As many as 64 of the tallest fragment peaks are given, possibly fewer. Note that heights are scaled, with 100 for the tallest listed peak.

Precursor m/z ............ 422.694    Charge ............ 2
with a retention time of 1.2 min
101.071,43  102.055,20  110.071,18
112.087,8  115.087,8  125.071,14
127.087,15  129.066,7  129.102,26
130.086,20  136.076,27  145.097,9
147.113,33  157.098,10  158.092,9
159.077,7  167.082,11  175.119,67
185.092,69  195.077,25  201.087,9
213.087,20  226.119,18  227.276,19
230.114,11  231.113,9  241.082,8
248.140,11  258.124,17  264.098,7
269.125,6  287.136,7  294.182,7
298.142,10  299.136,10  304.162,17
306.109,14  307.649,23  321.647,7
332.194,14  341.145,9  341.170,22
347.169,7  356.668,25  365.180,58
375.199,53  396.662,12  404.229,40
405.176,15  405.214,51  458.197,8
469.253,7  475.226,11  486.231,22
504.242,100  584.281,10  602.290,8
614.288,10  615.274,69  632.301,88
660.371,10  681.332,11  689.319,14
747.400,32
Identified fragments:
mz,ion
175.119,y1 +R
304.162,y2 +E
375.199,y3 +A
504.242,y4 +E
632.301,y5 +Q
365.180,y6(2+) +P
213.087,b2 +DP
341.145,b3 +Q
158.092,y1-NH3
287.136,y2-NH3
486.231,y4-H2O
614.288,y5-H2O
615.274,y5-NH3
307.649,y5-H2O(2+)
356.668,y6-NH3(2+)
195.077,b2-H2O
185.092,a2
201.087,internal EA
226.119,internal PQ
101.071,imm(Q)
102.055,imm(E)
112.087,imm(R-NH3)
Plausible peptides: {"DPQEAER": 0.99}
PTMs: none | Elemental formula: C33H53N11O15 | Backbone bonds with an ion: 6 of 6 | Precursor neutral mass: 843.373 Da

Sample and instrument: Digestion: trypsin. Fragmentation: HCD.